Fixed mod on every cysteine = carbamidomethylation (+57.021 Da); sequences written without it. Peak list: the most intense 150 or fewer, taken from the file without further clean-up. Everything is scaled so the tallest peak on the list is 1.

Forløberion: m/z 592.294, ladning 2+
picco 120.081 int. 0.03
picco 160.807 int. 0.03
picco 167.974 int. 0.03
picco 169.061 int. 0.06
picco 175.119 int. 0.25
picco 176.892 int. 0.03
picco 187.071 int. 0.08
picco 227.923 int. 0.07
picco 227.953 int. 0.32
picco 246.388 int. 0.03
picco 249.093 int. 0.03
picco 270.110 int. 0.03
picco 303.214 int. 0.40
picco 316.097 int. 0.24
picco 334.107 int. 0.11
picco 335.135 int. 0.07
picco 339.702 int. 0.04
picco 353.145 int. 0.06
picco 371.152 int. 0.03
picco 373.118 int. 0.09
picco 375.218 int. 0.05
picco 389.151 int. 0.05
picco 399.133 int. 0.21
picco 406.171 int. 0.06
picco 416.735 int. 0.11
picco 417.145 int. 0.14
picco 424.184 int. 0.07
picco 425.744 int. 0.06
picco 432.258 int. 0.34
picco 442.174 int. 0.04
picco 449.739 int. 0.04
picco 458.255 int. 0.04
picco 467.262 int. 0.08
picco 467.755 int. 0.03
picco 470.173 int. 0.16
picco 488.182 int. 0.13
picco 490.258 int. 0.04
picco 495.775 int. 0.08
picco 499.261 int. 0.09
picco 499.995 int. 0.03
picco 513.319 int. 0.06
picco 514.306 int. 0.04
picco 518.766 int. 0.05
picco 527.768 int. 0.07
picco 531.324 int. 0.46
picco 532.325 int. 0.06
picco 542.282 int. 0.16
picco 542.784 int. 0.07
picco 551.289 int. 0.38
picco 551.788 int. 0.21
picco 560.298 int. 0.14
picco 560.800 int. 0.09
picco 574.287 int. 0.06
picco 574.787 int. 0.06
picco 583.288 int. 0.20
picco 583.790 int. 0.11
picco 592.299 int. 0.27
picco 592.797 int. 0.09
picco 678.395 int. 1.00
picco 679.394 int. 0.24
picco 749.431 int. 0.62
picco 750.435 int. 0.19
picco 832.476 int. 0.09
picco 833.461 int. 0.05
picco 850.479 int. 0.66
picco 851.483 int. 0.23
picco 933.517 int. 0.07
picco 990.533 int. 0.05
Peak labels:
120.081,Imm-F
169.061,b2-H2O
175.119,y1
187.071,b2
249.093,M[+15.9949]T internal
270.110,b3-CH4SO
303.214,y2
316.097,b3-H2O
334.107,b3
339.702,y5(2+)
375.218,y6(2+)
416.735,y7-H2O(2+)
417.145,b4-H2O
425.744,y7(2+)
432.258,y3
467.262,y8-CH4SO(2+)
488.182,b5-H2O
490.258,y8-H2O(2+)
495.775,y9-CH4SO(2+)
499.261,y8(2+)
513.319,y4-H2O
518.766,y9-H2O(2+)
527.768,y9(2+)
531.324,y4
532.325,y4 isotope
560.298,precursor-CH4SO(2+)
560.800,precursor-CH4SO(2+) isotope
583.288,precursor-H2O(2+)
583.790,precursor-H2O(2+) isotope
678.395,y5
679.394,y5 isotope
749.431,y6
750.435,y6 isotope
832.476,y7-H2O
833.461,y7-NH3
850.479,y7
851.483,y7 isotope
933.517,y8-CH4SO
990.533,y9-CH4SO
Top hit: EGM[+15.9949]TAFVEKR
Est. probability: 0.99
Modifications: oxidation on M3
Chemical formula: C50H82N14O17S
Calculated mass: 1182.5703 Da
Intensity explained: 70%
Bonds covered: 9 of 9
Stretches of unproven order: none

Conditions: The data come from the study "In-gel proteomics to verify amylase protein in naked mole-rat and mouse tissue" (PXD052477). Species listed for the study: Mus musculus and Heterocephalus glaber. Sample details: extract: in-gel tryptic digest. Proteins were subjected to digestion with trypsin. The instrument in this experiment was Orbitrap Exploris 480; ions were fragmented by HCD.